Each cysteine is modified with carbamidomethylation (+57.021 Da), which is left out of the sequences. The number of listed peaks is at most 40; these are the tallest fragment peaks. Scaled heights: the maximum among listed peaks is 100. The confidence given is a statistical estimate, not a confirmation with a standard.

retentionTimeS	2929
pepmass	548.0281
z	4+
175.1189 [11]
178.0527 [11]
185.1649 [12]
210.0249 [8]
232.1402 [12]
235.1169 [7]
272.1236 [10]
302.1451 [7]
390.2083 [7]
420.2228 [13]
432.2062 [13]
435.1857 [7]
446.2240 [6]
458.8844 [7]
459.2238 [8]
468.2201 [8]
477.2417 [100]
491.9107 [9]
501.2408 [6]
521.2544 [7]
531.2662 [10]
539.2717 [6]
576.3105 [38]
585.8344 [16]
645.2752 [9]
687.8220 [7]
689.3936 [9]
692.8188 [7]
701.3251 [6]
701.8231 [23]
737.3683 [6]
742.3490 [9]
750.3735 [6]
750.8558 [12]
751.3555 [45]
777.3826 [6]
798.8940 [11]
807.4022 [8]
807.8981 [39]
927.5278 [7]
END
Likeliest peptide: DAKLDKAQIHDLVLVGGSTR plus an iron(III) ion in place of three protons (+52.911 Da), site not determined
Confidence in the match: toss-up
Measured neutral mass: 2188.083 Da
Annotation: 175.1189 [y1] | 420.2228 [y4] | 477.2417 [y5] | 576.3105 [y6] | 689.3936 [y7] | 701.3251 [b12^2+] | 742.3490 [b13-NH3^2+] | 750.8558 [b13^2+] | 751.3555 [y14-NH3^2+] | 807.4022 [b14^2+]

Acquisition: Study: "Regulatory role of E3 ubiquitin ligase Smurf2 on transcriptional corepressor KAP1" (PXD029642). The specimen is from Homo sapiens. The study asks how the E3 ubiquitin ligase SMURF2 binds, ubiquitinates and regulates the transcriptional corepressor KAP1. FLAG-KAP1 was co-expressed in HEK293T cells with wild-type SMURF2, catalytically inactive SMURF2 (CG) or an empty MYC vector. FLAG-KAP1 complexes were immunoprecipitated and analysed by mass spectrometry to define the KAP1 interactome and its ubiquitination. Experimental condition: strain: HEK293T; material: cells; genotype: FLAG-KAP1 overexpression. Protein cleavage by trypsin. Precursors were fragmented using HCD; instrument: Q Exactive.